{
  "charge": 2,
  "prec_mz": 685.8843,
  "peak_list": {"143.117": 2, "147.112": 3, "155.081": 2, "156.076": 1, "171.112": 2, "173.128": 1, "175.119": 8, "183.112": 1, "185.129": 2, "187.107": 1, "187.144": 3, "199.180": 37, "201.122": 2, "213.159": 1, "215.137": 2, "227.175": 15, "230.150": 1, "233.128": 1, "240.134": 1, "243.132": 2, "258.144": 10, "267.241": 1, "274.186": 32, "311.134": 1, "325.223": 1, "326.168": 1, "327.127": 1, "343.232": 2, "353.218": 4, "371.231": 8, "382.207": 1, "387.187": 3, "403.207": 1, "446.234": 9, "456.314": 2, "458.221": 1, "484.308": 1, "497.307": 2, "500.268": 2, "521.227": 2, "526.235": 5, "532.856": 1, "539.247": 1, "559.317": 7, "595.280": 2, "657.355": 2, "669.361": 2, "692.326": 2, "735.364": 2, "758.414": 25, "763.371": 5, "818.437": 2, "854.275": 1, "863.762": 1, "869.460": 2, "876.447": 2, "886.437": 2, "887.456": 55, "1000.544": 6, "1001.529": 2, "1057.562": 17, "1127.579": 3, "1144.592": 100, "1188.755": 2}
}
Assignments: internal GI-CO 143.117, internal GI 171.112, internal IS-CO 173.128, y1 175.119, internal IS-H2O 183.112, a2 199.180, internal IS 201.122, internal IE-CO 215.137, b2 227.175, internal ISG-H2O 240.134, internal IE 243.132, internal ISG 258.144, y2 274.186, a4 343.232, b4-H2O 353.218, b4 371.231, internal SGIE 387.187, y4 446.234, a5 456.314, b5 484.308, y5 559.317, y6-H2O 669.361, y7 758.414, y8 887.456, y9 1000.544, y10 1057.562, y11 1144.592
Plausible peptides:
1. LISGIEAQLGDVR: 99%
Modifications: none
Theoretical neutral mass: 1369.7565 Da
Error: -1.8 ppm
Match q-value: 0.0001
From protein: Keratin, type I cytoskeletal 19 (KRT19, P08727)
Protein positions: 341-353
Protein's organism: Homo sapiens
Precursor neutral mass: 1369.754 Da
Order not fixed by the main ion series: A7-Q8, G10-D11

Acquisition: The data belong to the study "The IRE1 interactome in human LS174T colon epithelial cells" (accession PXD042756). Sample species: Homo sapiens. Digestion enzyme: trypsin. What were the spectra measured on? Q Exactive. Note that fragments of known charge are reported as if singly charged.